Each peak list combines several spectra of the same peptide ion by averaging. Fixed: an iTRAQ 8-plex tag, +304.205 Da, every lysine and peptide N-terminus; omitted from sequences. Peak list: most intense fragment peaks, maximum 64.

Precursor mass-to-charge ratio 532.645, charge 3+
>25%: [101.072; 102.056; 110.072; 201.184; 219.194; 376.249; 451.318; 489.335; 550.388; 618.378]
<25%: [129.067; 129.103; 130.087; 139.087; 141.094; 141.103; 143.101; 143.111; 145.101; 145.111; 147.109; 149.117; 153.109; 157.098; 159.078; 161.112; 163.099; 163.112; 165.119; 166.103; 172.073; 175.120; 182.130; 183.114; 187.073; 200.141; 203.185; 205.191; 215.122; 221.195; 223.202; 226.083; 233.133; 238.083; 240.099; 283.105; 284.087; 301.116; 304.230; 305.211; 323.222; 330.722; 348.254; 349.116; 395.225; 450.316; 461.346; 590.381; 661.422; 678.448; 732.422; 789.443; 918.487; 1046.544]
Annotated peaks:
451.318: y1
550.388: y2
678.448: y3
376.249: b1
489.335: b2
618.378: b3
732.422: b4
789.443: b5
918.487: b6
1046.544: b7
661.422: y3-NH3
348.254: a1
590.381: a3
283.105: int ENG-H2O
301.116: int ENG
101.072: imm Q
102.056: imm E
305.211: whole tag
Putative peptide: ALENGEQVK, very strong
Mods: only the fixed ones | Molecular formula: C55[13C]14H118N18[15N]2O22 | Calculated monoisotopic mass: 1594.9140 Da | Bonds covered: 8 of 8 | Protein match: Integration host factor subunit alpha (ihfA, P0A6X7) | Protein positions: 37-45 | Organism: Escherichia coli | Order taken from the database: none

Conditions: Sample species: Escherichia coli. Frag. method: HCD.